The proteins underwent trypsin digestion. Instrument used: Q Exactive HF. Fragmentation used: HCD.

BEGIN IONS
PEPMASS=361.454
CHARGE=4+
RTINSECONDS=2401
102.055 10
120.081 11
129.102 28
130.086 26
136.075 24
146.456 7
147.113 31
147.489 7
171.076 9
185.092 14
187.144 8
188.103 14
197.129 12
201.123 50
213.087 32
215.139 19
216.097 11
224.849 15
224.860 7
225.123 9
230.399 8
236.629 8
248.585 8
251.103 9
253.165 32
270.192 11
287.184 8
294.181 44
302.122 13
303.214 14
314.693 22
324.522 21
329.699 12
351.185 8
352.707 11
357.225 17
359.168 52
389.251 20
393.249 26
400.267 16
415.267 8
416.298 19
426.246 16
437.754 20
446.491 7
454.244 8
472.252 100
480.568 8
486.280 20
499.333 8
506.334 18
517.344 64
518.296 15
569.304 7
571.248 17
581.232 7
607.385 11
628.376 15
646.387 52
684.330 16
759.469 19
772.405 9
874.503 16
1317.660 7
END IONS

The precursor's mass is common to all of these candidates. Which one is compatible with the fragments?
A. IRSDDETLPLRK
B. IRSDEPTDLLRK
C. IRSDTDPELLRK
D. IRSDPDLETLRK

The peptide is IRSDPDLETLRK (D).

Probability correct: 0.99
Ions assigned: b4 472.25, y4 517.34, RSD internal 359.17, y5 646.39, b2-17 253.17, DP internal 213.09, y1 147.11, y1-18 129.10, y1-17 130.09, y5-18^2 314.69, y8^3 324.52, y8^2 486.28, y7^2 437.75, y3 416.30, y6 759.47, TL internal 215.14, b3 357.23, y7 874.50, b6 684.33, y5-18 628.38, DP-28 internal 185.09, y2 303.21, TL-18 internal 197.13, b2 270.19, imm(E) 102.06, b4^2 236.63, b4-18 454.24, TL-28 internal 187.14, y4-18 499.33, b5 569.30